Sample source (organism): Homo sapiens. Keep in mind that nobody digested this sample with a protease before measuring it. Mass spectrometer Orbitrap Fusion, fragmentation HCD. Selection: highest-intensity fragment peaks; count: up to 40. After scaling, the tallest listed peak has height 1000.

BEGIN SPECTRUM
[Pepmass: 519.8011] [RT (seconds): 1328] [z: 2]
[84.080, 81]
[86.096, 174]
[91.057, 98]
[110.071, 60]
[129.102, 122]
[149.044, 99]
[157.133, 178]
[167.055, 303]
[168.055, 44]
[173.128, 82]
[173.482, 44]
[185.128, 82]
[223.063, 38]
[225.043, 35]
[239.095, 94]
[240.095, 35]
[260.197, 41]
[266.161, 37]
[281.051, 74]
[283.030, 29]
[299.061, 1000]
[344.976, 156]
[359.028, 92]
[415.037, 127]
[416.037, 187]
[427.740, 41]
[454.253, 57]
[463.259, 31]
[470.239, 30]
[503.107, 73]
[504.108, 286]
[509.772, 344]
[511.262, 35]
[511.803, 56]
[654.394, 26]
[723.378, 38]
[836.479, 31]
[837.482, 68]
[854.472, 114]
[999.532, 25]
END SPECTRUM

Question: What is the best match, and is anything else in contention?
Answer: ALAEKEHKL [0.98]

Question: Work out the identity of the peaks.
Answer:
a2 157.133
imm L/I 86.096
y7 854.472
b2 185.128
imm K-NH3 84.080
imm H 110.071
b8²⁺ 454.253
y7²⁺ 427.740
y2 260.197
y5 654.394

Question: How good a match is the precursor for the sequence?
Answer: The m/z should be 519.8007 in theory, so the error is +0.7 ppm.

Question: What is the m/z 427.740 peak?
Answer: It is y7²⁺ at m/z 427.740: the last 7 residues (AEKEHKL), charge 2+.

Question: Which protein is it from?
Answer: Regulation of nuclear pre-mRNA domain-containing protein 1A (RPRD1A, Q96P16), residues 254 to 262.

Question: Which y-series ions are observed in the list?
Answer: y2, y5 and y7.